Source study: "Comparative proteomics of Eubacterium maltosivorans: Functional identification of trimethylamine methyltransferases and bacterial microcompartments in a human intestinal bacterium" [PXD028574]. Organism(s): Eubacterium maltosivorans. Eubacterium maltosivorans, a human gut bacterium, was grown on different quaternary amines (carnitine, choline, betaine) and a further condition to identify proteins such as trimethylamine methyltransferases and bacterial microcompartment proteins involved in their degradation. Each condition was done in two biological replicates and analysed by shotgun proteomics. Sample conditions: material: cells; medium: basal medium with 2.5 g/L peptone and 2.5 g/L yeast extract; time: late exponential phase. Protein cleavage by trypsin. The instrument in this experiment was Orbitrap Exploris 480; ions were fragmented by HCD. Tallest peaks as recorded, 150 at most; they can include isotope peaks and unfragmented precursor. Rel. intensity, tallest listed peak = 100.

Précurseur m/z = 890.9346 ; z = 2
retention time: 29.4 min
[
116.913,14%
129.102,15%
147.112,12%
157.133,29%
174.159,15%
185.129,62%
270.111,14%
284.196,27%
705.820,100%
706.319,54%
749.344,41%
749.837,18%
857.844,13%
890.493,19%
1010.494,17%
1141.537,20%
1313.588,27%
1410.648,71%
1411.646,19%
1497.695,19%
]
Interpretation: AIVSPGDMDMNYQVLK
Chance of being right: 0.90
Monoisotopic mass: 1779.8535 Da | Precursor error: +0.6 ppm | Backbone bonds with an ion: 7 of 15 | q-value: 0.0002 | From protein: Uncharacterized protein (CPZ25_016400, A0A4P9CB62) | Organism: Eubacterium maltosivorans | Neutral mass: 1779.855 Da
Peaks accounted for: 147.112 is y1 +K, 1010.494 is y8, 1141.537 is y9 +M, 1313.588 is y11 +GD, 1410.648 is y12 +P, 705.820 is y12 2+, 1497.695 is y13 +S, 749.344 is y13 2+, 185.129 is b2 +AI, 284.196 is b3 +V, 129.102 is y1-H2O, 157.133 is a2, 706.319 is y12 2+ M+1, 1411.646 is y12 M+1